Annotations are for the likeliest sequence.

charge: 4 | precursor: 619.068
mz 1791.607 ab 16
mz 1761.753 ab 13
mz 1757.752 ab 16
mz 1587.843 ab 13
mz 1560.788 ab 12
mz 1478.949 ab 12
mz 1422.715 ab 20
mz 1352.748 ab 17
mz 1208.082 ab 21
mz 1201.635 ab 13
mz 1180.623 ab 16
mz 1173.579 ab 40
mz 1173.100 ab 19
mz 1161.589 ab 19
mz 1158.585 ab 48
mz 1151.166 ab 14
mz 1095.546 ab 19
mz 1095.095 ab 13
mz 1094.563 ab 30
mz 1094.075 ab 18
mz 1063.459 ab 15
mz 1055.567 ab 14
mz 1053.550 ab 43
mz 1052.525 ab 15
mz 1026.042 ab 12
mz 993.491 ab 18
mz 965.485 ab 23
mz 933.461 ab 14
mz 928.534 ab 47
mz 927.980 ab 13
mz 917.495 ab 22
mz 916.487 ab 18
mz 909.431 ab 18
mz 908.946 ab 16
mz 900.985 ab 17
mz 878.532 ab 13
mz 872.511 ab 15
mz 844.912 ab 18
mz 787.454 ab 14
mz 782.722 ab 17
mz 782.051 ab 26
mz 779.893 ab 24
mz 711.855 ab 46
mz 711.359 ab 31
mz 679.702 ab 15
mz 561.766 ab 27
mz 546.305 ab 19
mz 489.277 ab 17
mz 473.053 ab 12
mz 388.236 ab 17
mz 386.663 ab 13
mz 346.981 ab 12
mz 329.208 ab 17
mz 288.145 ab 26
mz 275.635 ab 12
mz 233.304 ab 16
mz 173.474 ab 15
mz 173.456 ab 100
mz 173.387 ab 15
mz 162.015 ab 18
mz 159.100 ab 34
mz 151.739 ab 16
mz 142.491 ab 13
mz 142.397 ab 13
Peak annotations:
z1	159.10
z2	288.15
z9++	561.77
z12++	711.36
z13++	779.89
z17++	993.49
z20+++	782.05
c3	388.24
c4	489.28
c5	546.31
c7	787.45
c8	916.49
c9	1053.55
c12	1352.75
c19++	1094.08
c20++	1158.59
z12+H	1422.72
z12++ isotope	711.86
Rank 1: LAWTGIQEHLVSTGFNQMRER (confident, 99%)
Mods: none | Calculated mass: 2472.2332 Da | Matched intensity: 35% | Backbone bonds with an ion: 10 of 20 | Organism: Mus musculus | Measured neutral mass: 2472.243 Da

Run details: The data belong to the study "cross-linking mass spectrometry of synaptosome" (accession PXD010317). The sample was prepared from Mus musculus. Experimental condition: run type: fraction series; strain: C57BL/6; material: cerebellum; extract: synaptosome fraction; treatment: DSSO cross-linking; fraction: SCX fraction 19. The peptides result from digestion with trypsin. Instrument and fragmentation method: LTQ Orbitrap Elite, ETD.